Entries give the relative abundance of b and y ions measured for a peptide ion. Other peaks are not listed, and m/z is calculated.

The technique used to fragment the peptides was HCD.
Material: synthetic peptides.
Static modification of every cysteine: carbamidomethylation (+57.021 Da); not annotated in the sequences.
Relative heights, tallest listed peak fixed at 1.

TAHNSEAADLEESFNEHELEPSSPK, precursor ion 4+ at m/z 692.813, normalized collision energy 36
147.11[0.23] (y1)
244.17[0.97] (y2)
310.15[0.24] (b3)
320.64[0.06] (b6^2+)
331.20[0.32] (y3)
356.16[0.07] (b7^2+)
391.68[0.08] (b8^2+)
418.23[0.07] (y4)
424.19[0.26] (b4)
449.19[0.16] (b9^2+)
511.23[0.18] (b5)
512.26[0.09] (y9^2+)
515.28[0.92] (y5)
576.78[0.08] (y10^2+)
633.80[0.16] (y11^2+)
640.27[0.40] (b6)
644.33[0.18] (y6)
707.34[0.13] (y12^2+)
711.31[0.58] (b7)
750.85[0.21] (y13^2+)
757.41[0.23] (y7)
782.34[0.26] (b8)
815.37[0.14] (y14^2+)
879.89[0.14] (y15^2+)
886.45[0.26] (y8)
897.37[1.00] (b9)
936.44[0.06] (y16^2+)
1010.45[0.09] (b10)
1023.51[0.32] (y9)
1152.55[0.08] (y10)
1266.60[0.10] (y11)

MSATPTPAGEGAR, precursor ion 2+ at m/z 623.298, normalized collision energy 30
219.08[0.11] (b2)
290.12[0.11] (b3)
303.18[0.03] (y3)
329.17[0.07] (y7^2+)
379.69[0.02] (y8^2+)
391.16[0.12] (b4)
428.22[0.12] (y9^2+)
478.74[0.08] (y10^2+)
489.24[0.02] (y5)
657.33[0.28] (y7)
758.38[0.06] (y8)
855.43[1.00] (y9)
956.48[0.10] (y10)
1027.52[0.08] (y11)
1114.55[0.04] (y12)

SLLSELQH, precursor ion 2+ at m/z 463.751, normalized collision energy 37
156.08[1.00] (y1)
201.12[0.79] (b2)
284.14[0.16] (y2)
314.21[0.04] (b3)
397.22[0.15] (y3)
526.26[0.13] (y4)
613.29[0.38] (y5)
726.38[0.23] (y6)

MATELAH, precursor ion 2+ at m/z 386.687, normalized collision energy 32
156.08[1.00] (y1)
203.08[0.12] (b2)
227.11[0.48] (y2)
304.13[0.03] (b3)
340.20[0.18] (y3)
469.24[0.10] (y4)
570.29[0.14] (y5)
641.33[0.17] (y6)

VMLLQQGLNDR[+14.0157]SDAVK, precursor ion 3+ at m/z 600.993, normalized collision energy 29
147.11[0.14] (y1)
231.12[0.59] (b2)
246.18[0.03] (y2)
317.22[0.11] (y3)
344.20[0.22] (b3)
345.20[0.05] (y6^2+)
544.79[0.17] (y10^2+)
585.34[0.01] (b5)
608.82[0.27] (y11^2+)
672.85[0.54] (y12^2+)
689.39[0.06] (y6)
729.39[0.69] (y13^2+)
778.40[0.03] (b14^2+)
785.93[1.00] (y14^2+)
851.45[0.24] (y15^2+)
918.46[0.05] (y8)
1088.57[0.08] (y10)
1216.63[0.05] (y11)